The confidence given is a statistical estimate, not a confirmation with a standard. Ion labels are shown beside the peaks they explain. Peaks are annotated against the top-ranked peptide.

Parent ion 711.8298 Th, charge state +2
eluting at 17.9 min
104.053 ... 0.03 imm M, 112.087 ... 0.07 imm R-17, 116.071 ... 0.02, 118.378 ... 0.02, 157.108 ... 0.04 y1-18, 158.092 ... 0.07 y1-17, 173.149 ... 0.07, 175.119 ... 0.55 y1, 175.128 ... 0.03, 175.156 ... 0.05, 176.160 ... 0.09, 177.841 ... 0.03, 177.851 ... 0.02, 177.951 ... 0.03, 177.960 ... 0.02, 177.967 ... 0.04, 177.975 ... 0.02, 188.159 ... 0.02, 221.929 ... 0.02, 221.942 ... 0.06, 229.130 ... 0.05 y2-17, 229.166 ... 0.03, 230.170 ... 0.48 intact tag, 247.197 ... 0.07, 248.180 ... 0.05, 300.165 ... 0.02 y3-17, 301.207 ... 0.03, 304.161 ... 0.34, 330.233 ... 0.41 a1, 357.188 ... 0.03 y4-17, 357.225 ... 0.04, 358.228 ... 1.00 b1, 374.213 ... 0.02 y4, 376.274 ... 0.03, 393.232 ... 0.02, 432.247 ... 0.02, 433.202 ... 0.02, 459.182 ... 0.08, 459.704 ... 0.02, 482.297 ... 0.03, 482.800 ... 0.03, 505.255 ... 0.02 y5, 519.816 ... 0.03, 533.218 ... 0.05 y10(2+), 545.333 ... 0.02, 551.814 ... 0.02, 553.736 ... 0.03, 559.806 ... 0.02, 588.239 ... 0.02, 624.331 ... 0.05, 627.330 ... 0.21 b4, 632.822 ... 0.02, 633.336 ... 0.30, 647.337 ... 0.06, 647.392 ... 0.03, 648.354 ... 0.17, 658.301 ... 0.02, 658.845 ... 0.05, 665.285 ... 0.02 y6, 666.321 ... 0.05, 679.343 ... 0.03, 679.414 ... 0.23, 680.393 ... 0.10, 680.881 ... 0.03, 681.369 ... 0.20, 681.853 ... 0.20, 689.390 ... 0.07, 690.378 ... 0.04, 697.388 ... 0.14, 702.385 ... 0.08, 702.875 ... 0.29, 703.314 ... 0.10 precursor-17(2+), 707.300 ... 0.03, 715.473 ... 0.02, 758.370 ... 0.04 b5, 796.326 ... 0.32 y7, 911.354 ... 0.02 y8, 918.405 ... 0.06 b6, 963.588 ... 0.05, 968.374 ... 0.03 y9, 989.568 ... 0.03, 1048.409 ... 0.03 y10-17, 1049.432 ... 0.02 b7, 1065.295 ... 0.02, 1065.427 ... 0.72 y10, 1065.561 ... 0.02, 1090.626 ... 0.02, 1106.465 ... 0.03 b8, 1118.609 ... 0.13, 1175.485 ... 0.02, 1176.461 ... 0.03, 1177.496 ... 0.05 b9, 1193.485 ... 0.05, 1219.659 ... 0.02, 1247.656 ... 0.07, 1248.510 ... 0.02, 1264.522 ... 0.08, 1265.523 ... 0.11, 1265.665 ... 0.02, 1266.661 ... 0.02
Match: [TMT6plex]-QPGDMC[Carbamidomethyl]MGAAR - firm
Mods: a TMT 6/10/11-plex tag on the N-terminus and carbamidomethylation on C6
Monoisotopic mass: 1421.6417 Da
Precursor mass error: +2.4 ppm
Bonds covered: 10 of 10
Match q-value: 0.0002
Order taken from the database: none

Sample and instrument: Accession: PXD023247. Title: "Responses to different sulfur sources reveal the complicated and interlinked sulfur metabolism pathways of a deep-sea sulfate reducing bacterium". The sample is from Oceanidesulfovibrio marinus. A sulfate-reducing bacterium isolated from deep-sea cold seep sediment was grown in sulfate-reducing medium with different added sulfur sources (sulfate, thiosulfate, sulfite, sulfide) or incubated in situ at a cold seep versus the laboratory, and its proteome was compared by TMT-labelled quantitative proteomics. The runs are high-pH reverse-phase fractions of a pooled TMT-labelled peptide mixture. Sample details: run type: fraction series; strain: CS1; material: cells. The enzyme used for digestion was trypsin. MS/MS on Q Exactive Plus, fragmentation by HCD.